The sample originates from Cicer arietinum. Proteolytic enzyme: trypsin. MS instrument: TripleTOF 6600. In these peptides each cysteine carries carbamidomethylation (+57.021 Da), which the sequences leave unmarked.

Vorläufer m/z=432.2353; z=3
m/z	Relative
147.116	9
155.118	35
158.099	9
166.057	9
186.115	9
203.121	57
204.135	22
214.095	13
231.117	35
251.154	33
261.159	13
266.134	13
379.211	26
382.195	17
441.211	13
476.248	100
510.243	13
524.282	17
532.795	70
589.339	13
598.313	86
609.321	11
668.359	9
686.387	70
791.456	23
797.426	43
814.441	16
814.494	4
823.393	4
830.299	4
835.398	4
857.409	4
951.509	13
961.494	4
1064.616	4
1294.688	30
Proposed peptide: VMIHQPLGSAGGK
Est. probability: 99%
Modified residues: none; Formula: C56H95N17O16S; Calculated mass: 1293.6863 Da; Precursor error: -1.8 ppm; Bonds covered: 10 of 12; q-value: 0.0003
Peaks accounted for:
y1	147.116
a2	203.121
y2	204.135
b2	231.117
y3	261.159
internal-IHQ	379.211
internal-MIH	382.195
y6	476.248
y11-NH3^2+	524.282
y11^2+	532.795
y7	589.339
y12^2+	598.313
b5	609.321
y8	686.387
y9-NH3	797.426
y9	814.441
y10	951.509